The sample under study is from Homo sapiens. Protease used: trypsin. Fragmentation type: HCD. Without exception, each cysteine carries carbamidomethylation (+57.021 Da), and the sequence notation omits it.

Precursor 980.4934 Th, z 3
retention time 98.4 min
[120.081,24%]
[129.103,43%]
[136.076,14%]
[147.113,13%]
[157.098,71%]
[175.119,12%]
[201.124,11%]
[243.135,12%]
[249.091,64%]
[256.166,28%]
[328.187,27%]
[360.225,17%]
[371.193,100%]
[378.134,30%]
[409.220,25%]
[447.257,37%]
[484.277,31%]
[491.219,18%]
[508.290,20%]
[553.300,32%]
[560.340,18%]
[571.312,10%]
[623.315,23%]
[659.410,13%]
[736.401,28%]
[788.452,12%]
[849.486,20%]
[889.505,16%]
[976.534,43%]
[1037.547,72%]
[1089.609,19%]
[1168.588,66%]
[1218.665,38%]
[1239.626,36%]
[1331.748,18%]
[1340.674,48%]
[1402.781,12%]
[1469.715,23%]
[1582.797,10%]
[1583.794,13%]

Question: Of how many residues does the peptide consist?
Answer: 27 amino acid residues.

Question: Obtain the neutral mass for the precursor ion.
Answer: 2938.458 Da, the result of (m/z minus 1.00728) times 3.

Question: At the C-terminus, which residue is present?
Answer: Lysine, written K.

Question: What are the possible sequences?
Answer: (carb)-LVDISYGGENGFNQAIELSTEVLSNVK (prob. 99%)

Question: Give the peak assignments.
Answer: y1 = 147.113, y3 = 360.225, y4 = 447.257, y5 = 560.340, y6 = 659.410, y7 = 788.452, y8 = 889.505, y9 = 976.534, y10 = 1089.609, y11 = 1218.665, y12 = 1331.748, y13 = 1402.781, b1 = 157.098, b2 = 256.166, b3 = 371.193, b4 = 484.277, b5 = 571.312, b5-H2O = 553.300, a1 = 129.103, IS internal = 201.124, IE internal = 243.135, VDI internal = 328.187, immonium F = 120.081, immonium Y = 136.076

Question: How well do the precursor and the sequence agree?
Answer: Computed m/z 980.4926, giving +0.8 ppm error.

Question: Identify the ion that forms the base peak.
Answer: The annotation at m/z 371.193 is b3, which stands for the first 3 residues (LVD), charge 1+.

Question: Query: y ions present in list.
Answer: y1, y3, y4, y5, y6, y7, y8, y9, y10, y11, y12 and y13.

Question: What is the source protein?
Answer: Eukaryotic peptide chain release factor subunit 1 (ETF1, P62495), residues 253 to 279.